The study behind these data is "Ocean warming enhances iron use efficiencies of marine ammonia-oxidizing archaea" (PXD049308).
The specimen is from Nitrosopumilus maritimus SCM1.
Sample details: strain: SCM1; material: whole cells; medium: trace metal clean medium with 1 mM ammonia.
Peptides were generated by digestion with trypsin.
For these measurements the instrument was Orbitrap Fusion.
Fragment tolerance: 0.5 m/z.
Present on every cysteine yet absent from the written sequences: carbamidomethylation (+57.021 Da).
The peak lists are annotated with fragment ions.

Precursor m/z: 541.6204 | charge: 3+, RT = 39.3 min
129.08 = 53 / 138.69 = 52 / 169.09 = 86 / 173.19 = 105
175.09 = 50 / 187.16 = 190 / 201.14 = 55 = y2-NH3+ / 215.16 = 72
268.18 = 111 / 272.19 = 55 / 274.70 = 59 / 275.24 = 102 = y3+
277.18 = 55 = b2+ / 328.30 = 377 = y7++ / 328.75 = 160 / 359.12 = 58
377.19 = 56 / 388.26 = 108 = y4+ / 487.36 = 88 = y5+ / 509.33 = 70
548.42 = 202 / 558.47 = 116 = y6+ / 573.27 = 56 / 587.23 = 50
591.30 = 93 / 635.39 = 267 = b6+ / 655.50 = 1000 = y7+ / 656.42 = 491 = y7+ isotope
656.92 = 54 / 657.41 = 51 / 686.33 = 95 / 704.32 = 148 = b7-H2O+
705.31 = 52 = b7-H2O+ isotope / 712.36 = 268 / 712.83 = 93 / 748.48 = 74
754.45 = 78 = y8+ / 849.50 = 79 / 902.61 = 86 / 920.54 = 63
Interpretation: FEDGSVSFVPAVLGAK
Posterior probability: 0.99
Runners-up: none
Modified residues: none; Molecular formula: C75H115N17O23; Theoretical neutral mass: 1621.8352 Da; Explained intensity: 55%; Source protein: Large ribosomal subunit protein uL2 (rpl2, A9A141); Position in protein: 62-77; Species: Nitrosopumilus maritimus; Neutral mass: 1621.839 Da; Stretches of unproven order: F1-E2, D3-V6, S7-F8, G14-K16